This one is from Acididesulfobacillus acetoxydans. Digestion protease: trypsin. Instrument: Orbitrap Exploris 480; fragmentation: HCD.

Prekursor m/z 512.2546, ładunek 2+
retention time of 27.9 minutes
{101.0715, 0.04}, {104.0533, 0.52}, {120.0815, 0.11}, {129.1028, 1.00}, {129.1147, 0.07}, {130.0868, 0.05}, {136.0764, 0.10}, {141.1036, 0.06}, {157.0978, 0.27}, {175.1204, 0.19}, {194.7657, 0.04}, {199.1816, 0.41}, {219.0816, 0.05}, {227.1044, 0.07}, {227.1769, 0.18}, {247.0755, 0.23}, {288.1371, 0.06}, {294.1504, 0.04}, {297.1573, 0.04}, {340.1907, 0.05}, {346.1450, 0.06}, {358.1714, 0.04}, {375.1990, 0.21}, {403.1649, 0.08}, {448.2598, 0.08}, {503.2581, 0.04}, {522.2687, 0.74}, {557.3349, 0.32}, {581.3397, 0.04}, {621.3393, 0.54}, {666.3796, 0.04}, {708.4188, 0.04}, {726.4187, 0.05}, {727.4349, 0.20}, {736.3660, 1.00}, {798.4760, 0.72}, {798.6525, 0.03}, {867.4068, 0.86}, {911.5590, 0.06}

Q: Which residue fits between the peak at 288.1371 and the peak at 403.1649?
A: Here the gap is 115.0278, a match for aspartate (D) with its residue mass of 115.0269.

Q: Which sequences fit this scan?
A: GVMDVFAER, probability 99%

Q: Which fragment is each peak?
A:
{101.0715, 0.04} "?", {104.0533, 0.52} "Imm-M", {120.0815, 0.11} "Imm-F", {129.1028, 1.00} "a2", {129.1147, 0.07} "Imm-R", {130.0868, 0.05} "?", {136.0764, 0.10} "?", {141.1036, 0.06} "?", {157.0978, 0.27} "b2", {175.1204, 0.19} "y1", {194.7657, 0.04} "?", {199.1816, 0.41} "?", {219.0816, 0.05} "internal-MD-CO", {227.1044, 0.07} "?", {227.1769, 0.18} "?", {247.0755, 0.23} "internal-MD", {288.1371, 0.06} "b3", {294.1504, 0.04} "?", {297.1573, 0.04} "?", {340.1907, 0.05} "?", {346.1450, 0.06} "internal-VMD", {358.1714, 0.04} "y3-NH3", {375.1990, 0.21} "y3", {403.1649, 0.08} "b4", {448.2598, 0.08} "?", {503.2581, 0.04} "?", {522.2687, 0.74} "y4", {557.3349, 0.32} "?", {581.3397, 0.04} "?", {621.3393, 0.54} "y5", {666.3796, 0.04} "?", {708.4188, 0.04} "?", {726.4187, 0.05} "?", {727.4349, 0.20} "?", {736.3660, 1.00} "y6", {798.4760, 0.72} "?", {798.6525, 0.03} "?", {867.4068, 0.86} "y7", {911.5590, 0.06} "?"

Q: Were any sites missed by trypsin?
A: No.

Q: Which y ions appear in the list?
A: y1, y3, y4, y5, y6 and y7.

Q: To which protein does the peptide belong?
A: HTH-type transcriptional repressor PurR (DEACI_0586, A0A8S0Y318), residues 204 to 212.